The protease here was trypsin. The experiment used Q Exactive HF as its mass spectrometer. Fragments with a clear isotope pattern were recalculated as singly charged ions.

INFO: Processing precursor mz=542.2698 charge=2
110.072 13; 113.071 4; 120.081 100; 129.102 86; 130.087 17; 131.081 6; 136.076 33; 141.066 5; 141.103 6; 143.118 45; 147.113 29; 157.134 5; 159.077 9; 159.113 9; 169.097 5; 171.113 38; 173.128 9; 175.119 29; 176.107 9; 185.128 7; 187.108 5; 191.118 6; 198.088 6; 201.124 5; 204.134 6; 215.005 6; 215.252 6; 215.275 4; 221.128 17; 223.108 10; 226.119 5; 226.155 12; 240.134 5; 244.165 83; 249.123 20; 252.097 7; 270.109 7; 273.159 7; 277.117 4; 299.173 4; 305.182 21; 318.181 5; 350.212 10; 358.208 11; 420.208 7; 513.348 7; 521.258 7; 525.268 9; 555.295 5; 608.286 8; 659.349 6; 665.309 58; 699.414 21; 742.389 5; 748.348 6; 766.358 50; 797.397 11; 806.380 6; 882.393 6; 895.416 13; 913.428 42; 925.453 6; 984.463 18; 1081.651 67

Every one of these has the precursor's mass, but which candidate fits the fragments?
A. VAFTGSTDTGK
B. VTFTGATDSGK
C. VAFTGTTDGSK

Choice A (VAFTGSTDTGK). b and y ions matched to peaks: 12 for A, 4 for B and 8 for C.

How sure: secure
Fragment matches:
ion	m/z
imm. F	120.081
y1-H2O	129.102
y7	665.309
y8	766.358
a2	143.118
y9	913.428
b2	171.113
y1	147.113
y3	305.182
internal FT	249.123
y10	984.463
y1-NH3	130.087
internal FT-CO	221.128
y9-H2O	895.416
internal TG	159.077
y6	608.286
y4	420.208
y5	521.258
y2	204.134
internal TG-CO	131.081
y8-H2O	748.348
y2-NH3	187.108
internal TG-H2O	141.066
b3	318.181